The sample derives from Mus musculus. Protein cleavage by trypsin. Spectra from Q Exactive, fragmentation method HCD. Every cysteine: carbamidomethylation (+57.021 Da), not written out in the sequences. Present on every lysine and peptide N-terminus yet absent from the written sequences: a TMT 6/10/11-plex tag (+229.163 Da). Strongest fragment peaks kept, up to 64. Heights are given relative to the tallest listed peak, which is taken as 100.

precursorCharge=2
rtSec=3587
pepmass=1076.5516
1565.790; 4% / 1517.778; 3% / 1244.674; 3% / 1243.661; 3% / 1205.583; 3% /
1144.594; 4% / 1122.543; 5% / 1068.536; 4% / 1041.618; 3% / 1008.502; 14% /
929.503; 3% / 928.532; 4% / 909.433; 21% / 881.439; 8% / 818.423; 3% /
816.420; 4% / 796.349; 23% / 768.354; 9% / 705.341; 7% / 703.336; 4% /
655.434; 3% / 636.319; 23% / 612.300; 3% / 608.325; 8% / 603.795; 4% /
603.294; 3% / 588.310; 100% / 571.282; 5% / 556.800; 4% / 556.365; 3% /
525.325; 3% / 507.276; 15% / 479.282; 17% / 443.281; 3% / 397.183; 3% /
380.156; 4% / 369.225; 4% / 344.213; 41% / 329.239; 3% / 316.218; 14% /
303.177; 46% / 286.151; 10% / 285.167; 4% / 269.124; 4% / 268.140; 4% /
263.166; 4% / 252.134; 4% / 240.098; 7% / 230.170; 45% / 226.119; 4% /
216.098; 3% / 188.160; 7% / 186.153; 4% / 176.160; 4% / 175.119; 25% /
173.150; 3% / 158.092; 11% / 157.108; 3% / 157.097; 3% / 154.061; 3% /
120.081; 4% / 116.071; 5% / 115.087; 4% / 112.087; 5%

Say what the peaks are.
m/z 175.12: y1
m/z 303.18: y2
m/z 588.31: y5
m/z 703.34: y6
m/z 816.42: y7
m/z 929.50: y8
m/z 1144.59: y10
m/z 1243.66: y11
m/z 344.21: b1
m/z 507.28: b2
m/z 636.32: b3
m/z 796.35: b4
m/z 909.43: b5
m/z 1008.50: b6
m/z 1122.54: b7
m/z 157.11: y1-H2O
m/z 158.09: y1-NH3
m/z 285.17: y2-H2O
m/z 286.15: y2-NH3
m/z 571.28: y5-NH3
m/z 1205.58: b8-H2O
m/z 316.22: a1
m/z 479.28: a2
m/z 608.33: a3
m/z 768.35: a4
m/z 881.44: a5
m/z 157.10: int(GV)
m/z 216.10: int(NT)
m/z 112.09: imm(R-NH3)
m/z 230.17: tag ion
m/z 1244.67: y11 isotope

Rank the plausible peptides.
NYECLVNTLLDGVEQR (confidence 99%)